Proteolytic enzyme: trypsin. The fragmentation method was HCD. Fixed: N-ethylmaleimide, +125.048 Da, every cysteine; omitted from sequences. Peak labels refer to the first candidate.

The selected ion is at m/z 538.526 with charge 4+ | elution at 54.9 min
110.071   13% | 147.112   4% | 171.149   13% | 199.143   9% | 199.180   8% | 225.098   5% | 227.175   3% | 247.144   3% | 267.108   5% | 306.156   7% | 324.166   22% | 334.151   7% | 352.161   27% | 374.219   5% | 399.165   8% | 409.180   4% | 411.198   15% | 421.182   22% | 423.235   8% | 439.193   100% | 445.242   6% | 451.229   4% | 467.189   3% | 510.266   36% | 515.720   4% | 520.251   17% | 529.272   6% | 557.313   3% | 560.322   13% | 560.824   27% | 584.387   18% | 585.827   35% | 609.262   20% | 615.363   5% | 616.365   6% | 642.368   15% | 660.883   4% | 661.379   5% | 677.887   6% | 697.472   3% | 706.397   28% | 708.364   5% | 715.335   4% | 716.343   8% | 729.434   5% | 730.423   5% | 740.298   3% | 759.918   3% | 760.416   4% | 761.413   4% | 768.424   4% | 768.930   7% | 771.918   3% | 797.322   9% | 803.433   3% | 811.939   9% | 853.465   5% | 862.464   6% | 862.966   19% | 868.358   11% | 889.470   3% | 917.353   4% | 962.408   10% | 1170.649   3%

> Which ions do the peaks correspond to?
y11^2 at 585.827 | y14^2 at 706.397 | b6 at 609.262 | y5 at 584.387 | y12^2 at 642.368 | immonium H at 110.071 | b9 at 868.358 | b8 at 797.322 | b8^2 at 399.165 | y13^2 at 677.887 | b2 at 267.108 | b4 at 409.180 | y1 at 147.112 | y6 at 697.472 | b7 at 740.298 | y15^2 at 771.918 | y10^2 at 557.313 | y11 at 1170.649

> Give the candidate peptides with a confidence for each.
HEAAEAMGAIGSEEALPALRK
Match confidence: 99%
Competing matches: none close

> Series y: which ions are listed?
y1, y5, y6, y10, y11, y12, y13, y14 and y15.